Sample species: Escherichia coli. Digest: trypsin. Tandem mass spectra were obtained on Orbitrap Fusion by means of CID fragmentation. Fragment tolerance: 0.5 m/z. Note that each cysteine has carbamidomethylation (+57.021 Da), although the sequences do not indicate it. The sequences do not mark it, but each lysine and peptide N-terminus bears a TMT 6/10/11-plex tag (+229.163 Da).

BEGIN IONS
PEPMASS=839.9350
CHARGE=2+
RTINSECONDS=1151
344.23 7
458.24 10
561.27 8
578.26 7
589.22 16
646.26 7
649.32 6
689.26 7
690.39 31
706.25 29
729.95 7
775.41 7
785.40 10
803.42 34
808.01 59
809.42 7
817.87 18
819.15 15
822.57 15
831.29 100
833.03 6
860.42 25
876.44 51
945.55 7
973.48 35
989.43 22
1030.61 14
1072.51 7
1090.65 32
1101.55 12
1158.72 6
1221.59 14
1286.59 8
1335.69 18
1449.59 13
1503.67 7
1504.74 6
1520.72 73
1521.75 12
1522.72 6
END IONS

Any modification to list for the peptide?
No, none to report.

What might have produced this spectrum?
NNMTIGIGAGQMSR
How sure: 99%
Close rivals: nothing close

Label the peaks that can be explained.
831.29 -> precursor-H2O^2, 876.44 -> y9, 973.48 -> b7, 803.42 -> b5, 1090.65 -> y11, 690.39 -> b4, 706.25 -> y7, 860.42 -> b6, 989.43 -> y10, 1335.69 -> y13, 589.22 -> b3, 819.15 -> y8, 1221.59 -> y12, 1030.61 -> b8, 1101.55 -> b9, 458.24 -> b2, 785.40 -> b5-H2O, 1286.59 -> b11, 344.23 -> b1, 945.55 -> a7, 578.26 -> y5, 775.41 -> a5, 1072.51 -> y11-H2O, 689.26 -> y7-NH3, 1158.72 -> b10, 649.32 -> y6

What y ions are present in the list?
y5, y6, y7, y8, y9, y10, y11, y12 and y13.

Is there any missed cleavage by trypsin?
Missed sites: 0.

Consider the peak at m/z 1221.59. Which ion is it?
The annotation at m/z 1221.59 is y12, which stands for the last 12 residues (MTIGIGAGQMSR), charge 1+.